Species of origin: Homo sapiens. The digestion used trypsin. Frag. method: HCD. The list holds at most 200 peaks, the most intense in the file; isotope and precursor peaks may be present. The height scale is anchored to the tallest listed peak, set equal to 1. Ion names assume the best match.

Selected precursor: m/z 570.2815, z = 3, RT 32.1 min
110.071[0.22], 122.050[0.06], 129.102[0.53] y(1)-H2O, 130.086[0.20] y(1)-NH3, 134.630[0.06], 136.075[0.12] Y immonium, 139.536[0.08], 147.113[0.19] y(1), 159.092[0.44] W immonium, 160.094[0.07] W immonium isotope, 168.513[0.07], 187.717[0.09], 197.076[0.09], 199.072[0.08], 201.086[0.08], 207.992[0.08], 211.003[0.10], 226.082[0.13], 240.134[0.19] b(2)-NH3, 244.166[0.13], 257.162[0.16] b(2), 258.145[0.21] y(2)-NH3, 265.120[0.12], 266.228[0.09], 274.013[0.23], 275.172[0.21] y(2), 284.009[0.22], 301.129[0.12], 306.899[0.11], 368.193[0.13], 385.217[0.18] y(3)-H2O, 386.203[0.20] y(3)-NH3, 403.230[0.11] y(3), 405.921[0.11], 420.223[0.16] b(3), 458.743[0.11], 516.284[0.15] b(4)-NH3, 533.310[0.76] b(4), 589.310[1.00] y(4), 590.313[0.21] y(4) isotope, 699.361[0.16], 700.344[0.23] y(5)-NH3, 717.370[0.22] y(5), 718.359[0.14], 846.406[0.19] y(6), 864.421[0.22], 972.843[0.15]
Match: KQYLSENEQWQQK
Confidence: 99%
Lower-ranked matches: none found
PTMs: none; Share of listed intensity explained: 64%; Species: Homo sapiens; Precursor neutral mass: 1707.823 Da